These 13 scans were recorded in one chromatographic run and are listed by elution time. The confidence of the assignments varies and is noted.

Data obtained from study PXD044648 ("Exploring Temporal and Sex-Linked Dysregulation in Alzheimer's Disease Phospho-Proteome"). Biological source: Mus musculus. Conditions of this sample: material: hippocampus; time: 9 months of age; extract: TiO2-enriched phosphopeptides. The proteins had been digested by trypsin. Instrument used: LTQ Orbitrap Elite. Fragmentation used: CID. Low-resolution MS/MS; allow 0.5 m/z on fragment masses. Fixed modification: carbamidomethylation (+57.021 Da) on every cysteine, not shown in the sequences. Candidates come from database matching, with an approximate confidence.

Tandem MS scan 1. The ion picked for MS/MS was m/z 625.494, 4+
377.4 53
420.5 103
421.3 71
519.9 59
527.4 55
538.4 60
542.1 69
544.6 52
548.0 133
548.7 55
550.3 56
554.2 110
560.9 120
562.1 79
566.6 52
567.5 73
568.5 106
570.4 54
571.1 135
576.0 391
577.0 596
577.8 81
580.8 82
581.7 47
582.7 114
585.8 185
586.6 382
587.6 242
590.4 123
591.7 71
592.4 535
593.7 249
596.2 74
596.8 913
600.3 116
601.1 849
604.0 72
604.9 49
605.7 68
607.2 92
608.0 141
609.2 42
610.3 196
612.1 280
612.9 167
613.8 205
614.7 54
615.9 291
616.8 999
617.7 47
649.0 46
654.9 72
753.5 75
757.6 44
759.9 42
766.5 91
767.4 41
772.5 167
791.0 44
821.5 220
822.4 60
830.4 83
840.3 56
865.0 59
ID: no confident match
Measured neutral mass: 2497.947 Da

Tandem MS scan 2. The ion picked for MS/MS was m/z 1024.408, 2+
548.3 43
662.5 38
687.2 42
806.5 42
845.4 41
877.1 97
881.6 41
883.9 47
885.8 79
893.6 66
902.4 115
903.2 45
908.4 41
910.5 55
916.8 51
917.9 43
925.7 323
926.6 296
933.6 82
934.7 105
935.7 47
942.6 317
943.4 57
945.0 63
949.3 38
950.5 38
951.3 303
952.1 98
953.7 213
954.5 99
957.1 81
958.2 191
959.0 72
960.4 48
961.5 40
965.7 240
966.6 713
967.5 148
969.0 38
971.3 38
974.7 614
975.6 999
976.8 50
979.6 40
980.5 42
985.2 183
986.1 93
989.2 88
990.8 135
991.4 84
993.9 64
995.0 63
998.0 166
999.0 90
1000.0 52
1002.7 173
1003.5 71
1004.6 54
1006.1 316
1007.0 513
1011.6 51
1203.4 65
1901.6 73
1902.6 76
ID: ALASETNGT(ph)DSN(deam)GSNSSNIQ
Estimated confidence: 40%
Close rivals: ALASETN(deam)GT(ph)DSNGSNSSNIQ 10%
Measured neutral mass: 2046.801 Da
Matched peaks (top candidate):
548.3	y5+
662.5	y6+
687.2	b7+
806.5	y8+
908.4	b9-NH3+
925.7	b9+
942.6	b10-H3PO4+
943.4	b10-H3PO4+ M+1
975.6	precursor-H3PO4++
991.4	y10-NH3+
1901.6	b19+
1902.6	b19+ M+1

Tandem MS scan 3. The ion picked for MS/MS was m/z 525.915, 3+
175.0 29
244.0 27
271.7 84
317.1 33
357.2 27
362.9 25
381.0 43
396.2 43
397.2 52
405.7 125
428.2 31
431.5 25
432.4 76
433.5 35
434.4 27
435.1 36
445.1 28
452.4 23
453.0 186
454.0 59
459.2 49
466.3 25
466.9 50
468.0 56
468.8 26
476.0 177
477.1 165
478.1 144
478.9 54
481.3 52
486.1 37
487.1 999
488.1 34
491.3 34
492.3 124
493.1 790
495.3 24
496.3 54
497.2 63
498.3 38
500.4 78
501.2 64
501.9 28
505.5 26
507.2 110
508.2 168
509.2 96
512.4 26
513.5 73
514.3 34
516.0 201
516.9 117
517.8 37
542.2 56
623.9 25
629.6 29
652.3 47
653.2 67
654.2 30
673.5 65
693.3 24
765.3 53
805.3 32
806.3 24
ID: GPRPDLETS(ph)PGAAAR picked at isotope +1
Estimated confidence: 40%
Close rivals: none found
Measured neutral mass: 1574.723 Da (M+1 peak)
Matched peaks:
271.7	y6++
317.1	y3+
405.7	y8++
493.1	precursor-H3PO4+++
508.2	b9-H2O++
542.2	y6+
765.3	b7+

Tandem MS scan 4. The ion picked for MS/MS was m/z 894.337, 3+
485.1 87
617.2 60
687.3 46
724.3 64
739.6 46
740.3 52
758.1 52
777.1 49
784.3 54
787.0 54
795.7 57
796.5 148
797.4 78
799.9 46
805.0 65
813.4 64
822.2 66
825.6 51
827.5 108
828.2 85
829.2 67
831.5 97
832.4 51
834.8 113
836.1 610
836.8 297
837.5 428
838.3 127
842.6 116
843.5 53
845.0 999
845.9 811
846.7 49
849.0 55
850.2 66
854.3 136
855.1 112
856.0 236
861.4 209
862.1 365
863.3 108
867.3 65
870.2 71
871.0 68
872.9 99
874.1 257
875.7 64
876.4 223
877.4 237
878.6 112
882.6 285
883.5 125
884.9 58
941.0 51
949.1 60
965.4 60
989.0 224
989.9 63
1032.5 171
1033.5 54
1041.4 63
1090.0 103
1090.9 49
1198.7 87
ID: GLNGCDSPDPDADDSVGHSPES(ph)EDK picked at isotope +1
Estimated confidence: 40%
Close rivals: GLNGCDSPDPDADDSVGHS(ph)PESEDK picked at isotope +1 35%
Too few site-determining ions to place the modification firmly.
Measured neutral mass: 2679.989 Da (M+1 peak)
Matched peaks (top candidate):
485.1	b5-NH3+
617.2	b6+
777.1	y14++
836.8	b17++
854.3	y7-NH3+
861.4	precursor-H3PO4+++
949.1	b19++
1032.5	y19++
1090.0	y20++
1198.7	y22++

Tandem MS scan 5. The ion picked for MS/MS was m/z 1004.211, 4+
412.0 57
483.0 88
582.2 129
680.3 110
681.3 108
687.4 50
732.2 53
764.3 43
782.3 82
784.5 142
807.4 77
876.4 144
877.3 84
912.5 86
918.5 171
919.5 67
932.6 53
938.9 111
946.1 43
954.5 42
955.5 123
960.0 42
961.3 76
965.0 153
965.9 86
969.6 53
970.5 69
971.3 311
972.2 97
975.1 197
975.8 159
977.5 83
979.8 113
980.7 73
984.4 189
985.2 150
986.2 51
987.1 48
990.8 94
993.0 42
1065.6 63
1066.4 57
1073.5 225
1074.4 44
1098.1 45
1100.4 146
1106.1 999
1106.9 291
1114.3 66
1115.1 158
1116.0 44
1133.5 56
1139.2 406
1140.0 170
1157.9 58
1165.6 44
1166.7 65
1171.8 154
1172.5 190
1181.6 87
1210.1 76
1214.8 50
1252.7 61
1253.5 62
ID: QENGAVVPLQAGDGEEGPAPQPHS(ph)PPS(ph)TKTPPANGAPPR picked at isotope +1
Estimated confidence: 40%
Close rivals: QENGAVVPLQAGDGEEGPAPQPHS(ph)PPSTKT(ph)PPANGAPPR picked at isotope +1 25%; QENGAVVPLQAGDGEEGPAPQPHS(ph)PPST(ph)KTPPANGAPPR picked at isotope +1 20%
Too few site-determining ions to place the modification firmly.
Measured neutral mass: 4012.815 Da (M+1 peak)
Matched peaks (top candidate):
582.2	b6-NH3+
680.3	b7-H2O+
784.5	y15++
876.4	y9+
877.3	y9+ M+1
977.5	y10+
979.8	precursor-H3PO4++++
1106.1	y32+++
1139.2	y33+++
1181.6	y22++
1210.1	y23++

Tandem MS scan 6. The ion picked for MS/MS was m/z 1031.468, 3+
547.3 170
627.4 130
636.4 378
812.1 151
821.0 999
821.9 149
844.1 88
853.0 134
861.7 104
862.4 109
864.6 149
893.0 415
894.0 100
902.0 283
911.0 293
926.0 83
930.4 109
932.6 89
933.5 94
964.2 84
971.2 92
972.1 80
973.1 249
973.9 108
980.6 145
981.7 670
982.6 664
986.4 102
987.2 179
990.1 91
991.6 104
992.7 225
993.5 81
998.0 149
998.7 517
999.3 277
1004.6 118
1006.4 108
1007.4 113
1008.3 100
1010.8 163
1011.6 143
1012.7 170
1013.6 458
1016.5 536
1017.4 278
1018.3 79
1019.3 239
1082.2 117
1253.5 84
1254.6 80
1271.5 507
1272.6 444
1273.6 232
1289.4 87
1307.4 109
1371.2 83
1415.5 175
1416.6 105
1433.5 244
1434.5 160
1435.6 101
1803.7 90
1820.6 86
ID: EESLAREDS(ph)PLGSPGSQPGTPDEQPVFGK picked at isotope +1
Estimated confidence: 70%
Close rivals: EES(ph)LAREDSPLGSPGSQPGTPDEQPVFGK picked at isotope +1 15%
Too few site-determining ions to place the modification firmly.
Measured neutral mass: 3091.382 Da (M+1 peak)
Matched peaks (top candidate):
547.3	y5+
636.4	y12++
821.0	y16++
864.6	y17++
893.0	y18++
902.0	b17-H2O++
911.0	b17++
930.4	b8+
998.0	y20++
998.7	precursor-H3PO4+++
999.3	b9-H3PO4+ or y9-NH3+
1016.5	y9+
1017.4	y9+ M+1
1253.5	y12-H2O+
1271.5	y12+
1272.6	y12+ M+1
1289.4	b11-H2O+
1307.4	b11+
1371.2	b26++
1433.5	b13-H2O+
1434.5	b13-H2O+ M+1
1820.6	b17+

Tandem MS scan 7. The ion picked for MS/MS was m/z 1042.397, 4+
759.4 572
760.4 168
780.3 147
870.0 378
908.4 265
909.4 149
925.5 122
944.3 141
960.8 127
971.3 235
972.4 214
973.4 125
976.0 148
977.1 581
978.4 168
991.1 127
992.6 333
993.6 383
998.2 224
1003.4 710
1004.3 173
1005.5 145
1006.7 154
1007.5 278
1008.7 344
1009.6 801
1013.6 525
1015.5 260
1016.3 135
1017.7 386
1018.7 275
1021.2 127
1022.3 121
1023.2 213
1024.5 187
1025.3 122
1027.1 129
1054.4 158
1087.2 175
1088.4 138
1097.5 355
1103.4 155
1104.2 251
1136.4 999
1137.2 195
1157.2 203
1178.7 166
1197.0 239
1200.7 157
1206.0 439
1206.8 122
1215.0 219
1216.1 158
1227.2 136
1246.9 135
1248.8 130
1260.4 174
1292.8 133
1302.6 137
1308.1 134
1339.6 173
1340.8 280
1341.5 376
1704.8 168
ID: no reliable match
Measured neutral mass: 4165.559 Da

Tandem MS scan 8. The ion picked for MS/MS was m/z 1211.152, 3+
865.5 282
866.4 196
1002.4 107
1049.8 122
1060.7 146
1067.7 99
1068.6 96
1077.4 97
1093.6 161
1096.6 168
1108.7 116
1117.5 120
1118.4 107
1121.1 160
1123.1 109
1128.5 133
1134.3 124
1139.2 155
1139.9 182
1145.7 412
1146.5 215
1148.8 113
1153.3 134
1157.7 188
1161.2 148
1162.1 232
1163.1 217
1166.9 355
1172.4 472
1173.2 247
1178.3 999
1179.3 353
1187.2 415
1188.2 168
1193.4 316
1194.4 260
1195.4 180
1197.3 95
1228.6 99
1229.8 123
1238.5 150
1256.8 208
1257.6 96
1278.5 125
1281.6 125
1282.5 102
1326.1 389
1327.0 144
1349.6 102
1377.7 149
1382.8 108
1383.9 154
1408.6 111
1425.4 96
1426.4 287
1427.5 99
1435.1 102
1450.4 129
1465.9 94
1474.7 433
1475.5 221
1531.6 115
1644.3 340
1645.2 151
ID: EQTGQM(ox)ADHLEGLS(ph)S(ph)DDEETSTDITNFNLEK picked at isotope +1
Estimated confidence: 55%
Close rivals: EQTGQM(ox)ADHLEGLS(ph)SDDEET(ph)STDITNFNLEK picked at isotope +1 5%; EQTGQM(ox)ADHLEGLSS(ph)DDEET(ph)STDITNFNLEK picked at isotope +1 5%
Too few site-determining ions to place the modification firmly.
Measured neutral mass: 3630.434 Da (M+1 peak)
Matched peaks (top candidate):
865.5	y7+
866.4	y7+ M+1
1093.6	y9+
1178.3	precursor-H3PO4+++
1238.5	b11-H2O+
1281.6	y11+
1282.5	y11+ M+1
1377.7	y23++
1382.8	y12+
1408.6	b13-H2O+
1435.1	y24++

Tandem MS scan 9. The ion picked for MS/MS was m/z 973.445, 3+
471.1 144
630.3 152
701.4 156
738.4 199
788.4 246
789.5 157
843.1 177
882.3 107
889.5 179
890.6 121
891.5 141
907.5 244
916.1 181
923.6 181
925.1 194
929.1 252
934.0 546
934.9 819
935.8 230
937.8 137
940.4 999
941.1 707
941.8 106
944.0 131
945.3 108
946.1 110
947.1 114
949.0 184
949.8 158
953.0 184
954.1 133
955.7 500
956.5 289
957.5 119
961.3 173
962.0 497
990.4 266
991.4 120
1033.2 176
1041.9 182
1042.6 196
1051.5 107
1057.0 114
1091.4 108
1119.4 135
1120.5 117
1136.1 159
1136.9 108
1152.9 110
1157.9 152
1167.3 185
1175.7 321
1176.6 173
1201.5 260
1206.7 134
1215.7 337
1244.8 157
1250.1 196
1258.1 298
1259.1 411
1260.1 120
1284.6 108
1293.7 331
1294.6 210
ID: NSSLS(ph)PGLNTSN(deam)GDGSETETTSAILASVK
Estimated confidence: 85%
Close rivals: none found
Backbone bonds with an ion: 12 of 28
Measured neutral mass: 2917.313 Da
Matched peaks:
630.3	y6+
701.4	y7+
738.4	b8-H3PO4+ or y15-H2O++
788.4	y8+
789.5	y8+ M+1
889.5	y9+
890.6	y9+ M+1
916.1	b19-H3PO4++
1041.9	y21++
1051.5	b10+
1119.4	y11+
1120.5	y11+ M+1
1175.7	y24++
1201.5	b24++
1244.8	b26-H3PO4++
1258.1	b25++
1259.1	y25++
1293.7	b26++

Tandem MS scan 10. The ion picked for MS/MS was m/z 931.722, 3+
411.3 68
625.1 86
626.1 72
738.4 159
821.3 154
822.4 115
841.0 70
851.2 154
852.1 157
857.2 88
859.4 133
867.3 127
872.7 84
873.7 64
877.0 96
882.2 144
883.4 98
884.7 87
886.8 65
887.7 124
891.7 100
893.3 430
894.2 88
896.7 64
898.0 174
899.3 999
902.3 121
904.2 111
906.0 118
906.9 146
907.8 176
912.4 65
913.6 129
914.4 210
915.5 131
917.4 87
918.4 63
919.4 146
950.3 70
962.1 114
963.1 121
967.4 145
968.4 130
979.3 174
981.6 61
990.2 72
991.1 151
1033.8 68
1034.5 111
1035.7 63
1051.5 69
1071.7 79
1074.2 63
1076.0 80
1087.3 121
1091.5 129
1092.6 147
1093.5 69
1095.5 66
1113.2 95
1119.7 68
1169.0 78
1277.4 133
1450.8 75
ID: ADES(ph)EDSPDSCKN(deam)GQLQILSDFEK
Estimated confidence: 85%
Close rivals: none found
Backbone bonds with an ion: 9 of 23
Measured neutral mass: 2792.144 Da
Matched peaks:
625.1	y5+
738.4	b14-H3PO4++ or y6+
841.0	y14++
851.2	y7+ or b15++
884.7	y15++
893.3	b8-H2O+
894.2	b8-H2O+ M+1
899.3	precursor-H3PO4+++
907.8	b16++
979.3	y8+
990.2	y17++
1033.8	y18++
1076.0	b19-H2O++
1091.5	y19++
1092.6	y9+
1093.5	y9+ M+1
1113.2	b10+
1277.4	y11+

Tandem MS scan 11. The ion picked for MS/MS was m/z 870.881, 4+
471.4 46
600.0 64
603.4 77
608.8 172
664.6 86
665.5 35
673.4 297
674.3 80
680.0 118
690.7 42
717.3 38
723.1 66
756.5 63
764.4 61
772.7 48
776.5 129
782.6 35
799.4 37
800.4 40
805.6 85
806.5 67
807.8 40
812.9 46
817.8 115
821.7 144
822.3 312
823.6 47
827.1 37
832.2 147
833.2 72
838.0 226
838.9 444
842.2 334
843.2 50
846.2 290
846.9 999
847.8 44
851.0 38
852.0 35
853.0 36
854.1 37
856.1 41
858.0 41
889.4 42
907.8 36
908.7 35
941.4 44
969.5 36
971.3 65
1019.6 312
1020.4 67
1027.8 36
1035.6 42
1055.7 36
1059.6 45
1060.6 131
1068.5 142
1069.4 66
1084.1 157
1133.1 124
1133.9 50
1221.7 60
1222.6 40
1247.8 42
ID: RDTSSNDINGGVEPTPSTVS(ph)T(ph)PS(ph)PSADLLGLR
Estimated confidence: 15%
Close rivals: RDTSSNDINGGVEPTPS(ph)TVST(ph)PS(ph)PSADLLGLR 15%; RDTSSNDINGGVEPTPST(ph)VST(ph)PS(ph)PSADLLGLR 10%; RDTSSNDINGGVEPT(ph)PSTVST(ph)PS(ph)PSADLLGLR 10%
Too few site-determining ions to place the modification firmly.
Measured neutral mass: 3479.495 Da
Matched peaks (top candidate):
608.8	b12++
673.4	b13++
776.5	b7+
846.9	precursor-H3PO4++++
889.4	b8+
969.5	y17++
1019.6	y19-H3PO4++ or y18++
1060.6	b10+
1068.5	y19++
1084.1	y20-H3PO4++
1133.1	y20++
1221.7	b23-H3PO4++
1247.8	y24-H3PO4++

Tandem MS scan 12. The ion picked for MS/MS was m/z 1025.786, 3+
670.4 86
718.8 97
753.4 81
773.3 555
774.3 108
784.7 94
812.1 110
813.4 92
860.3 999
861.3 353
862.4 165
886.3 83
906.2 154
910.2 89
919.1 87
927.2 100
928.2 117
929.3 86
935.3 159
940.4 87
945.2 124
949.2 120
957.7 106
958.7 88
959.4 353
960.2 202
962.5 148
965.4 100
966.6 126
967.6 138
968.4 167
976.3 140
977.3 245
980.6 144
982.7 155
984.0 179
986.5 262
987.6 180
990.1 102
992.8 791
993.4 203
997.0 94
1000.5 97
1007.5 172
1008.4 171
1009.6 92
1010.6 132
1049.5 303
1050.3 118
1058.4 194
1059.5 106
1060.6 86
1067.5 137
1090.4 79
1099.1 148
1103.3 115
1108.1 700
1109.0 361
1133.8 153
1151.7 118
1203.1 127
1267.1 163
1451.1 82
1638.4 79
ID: IYIDS(ph)PTNTS(ph)ISAASFSSLVSPQGGDGSR picked at isotope +1
Estimated confidence: 15%
Close rivals: IYIDS(ph)PTNTSISAASFS(ph)SLVSPQGGDGSR picked at isotope +1 15%; IYIDS(ph)PTNTSISAAS(ph)FSSLVSPQGGDGSR picked at isotope +1 15%; IYIDS(ph)PTNTSIS(ph)AASFSSLVSPQGGDGSR picked at isotope +1 10%
Too few site-determining ions to place the modification firmly.
Measured neutral mass: 3074.336 Da (M+1 peak)
Matched peaks (top candidate):
773.3	y8+
774.3	y8+ M+1
812.1	y17++
860.3	y9+
861.3	y9+ M+1
886.3	b8-H3PO4+
959.4	y10+
960.2	y10+ M+1
992.8	precursor-H3PO4+++
997.0	y21-H3PO4++
1049.5	b19-H2O++
1058.4	b19++
1099.1	b20-H2O++
1103.3	y22++
1108.1	b20++
1151.7	b21++

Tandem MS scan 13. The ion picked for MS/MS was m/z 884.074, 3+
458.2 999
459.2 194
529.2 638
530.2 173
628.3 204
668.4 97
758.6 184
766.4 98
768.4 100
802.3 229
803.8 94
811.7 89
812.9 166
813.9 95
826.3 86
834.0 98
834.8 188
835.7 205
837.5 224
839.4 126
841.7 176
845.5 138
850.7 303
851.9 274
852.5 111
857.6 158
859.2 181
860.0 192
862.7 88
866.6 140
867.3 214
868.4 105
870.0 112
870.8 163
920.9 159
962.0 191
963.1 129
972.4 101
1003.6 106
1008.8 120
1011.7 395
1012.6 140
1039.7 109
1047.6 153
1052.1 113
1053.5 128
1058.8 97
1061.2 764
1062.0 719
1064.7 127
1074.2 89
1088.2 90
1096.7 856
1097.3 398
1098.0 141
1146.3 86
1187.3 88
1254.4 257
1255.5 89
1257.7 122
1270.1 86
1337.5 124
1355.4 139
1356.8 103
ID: TGLCS(ph)PEDNSLTPLLDEVVAPEGR picked at isotope +1
Estimated confidence: 45%
Close rivals: TGLCSPEDNS(ph)LTPLLDEVVAPEGR picked at isotope +1 5%; T(ph)GLCSPEDNSLTPLLDEVVAPEGR picked at isotope +1 5%
Too few site-determining ions to place the modification firmly.
Measured neutral mass: 2649.200 Da (M+1 peak)
Matched peaks (top candidate):
458.2	y4+
459.2	y4+ M+1
529.2	y5+
530.2	y5+ M+1
628.3	y6+
850.7	precursor-H3PO4+++
962.0	b17++
1011.7	b18++
1047.6	b20-H3PO4++
1052.1	b19-H2O++
1061.2	b19++
1096.7	b20++
1254.4	b11+
1255.5	b11+ M+1
1355.4	b12+